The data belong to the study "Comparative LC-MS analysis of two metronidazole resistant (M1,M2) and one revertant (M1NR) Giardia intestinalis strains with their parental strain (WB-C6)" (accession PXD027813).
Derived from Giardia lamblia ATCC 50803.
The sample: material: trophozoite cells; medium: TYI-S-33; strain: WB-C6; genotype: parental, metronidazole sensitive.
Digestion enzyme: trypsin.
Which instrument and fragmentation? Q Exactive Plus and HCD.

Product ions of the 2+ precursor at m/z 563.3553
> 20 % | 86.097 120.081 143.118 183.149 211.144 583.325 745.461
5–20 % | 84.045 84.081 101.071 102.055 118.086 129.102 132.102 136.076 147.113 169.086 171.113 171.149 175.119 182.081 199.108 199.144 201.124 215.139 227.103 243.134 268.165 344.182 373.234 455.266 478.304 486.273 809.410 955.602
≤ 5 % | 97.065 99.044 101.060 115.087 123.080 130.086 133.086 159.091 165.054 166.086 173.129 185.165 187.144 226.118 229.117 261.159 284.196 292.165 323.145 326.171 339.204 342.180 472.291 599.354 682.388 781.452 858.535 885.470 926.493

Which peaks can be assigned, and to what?
- 84.045: immonium Q-17
- 84.081: immonium K-17
- 86.097: immonium L/I
- 101.071: immonium Q
- 120.081: immonium F
- 129.102: y(1)-18
- 130.086: y(1)-17
- 143.118: a(2)
- 147.113: y(1)
- 171.113: b(2)
- 183.149: internal LP-28
- 211.144: internal LP
- 226.118: internal PQ
- 261.159: internal LF
- 268.165: b(3)
- 339.204: internal LPQ
- 373.234: y(6)^2
- 478.304: b(5)
- 486.273: internal PQLF
- 599.354: internal PQLFL
- 745.461: y(6)
- 955.602: y(8)

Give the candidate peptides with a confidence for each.
GLPLPQLFLK
ID confidence: very strong

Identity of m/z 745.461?
m/z 745.461 is assigned as y(6), that is, the last 6 residues (PQLFLK), charge 1+.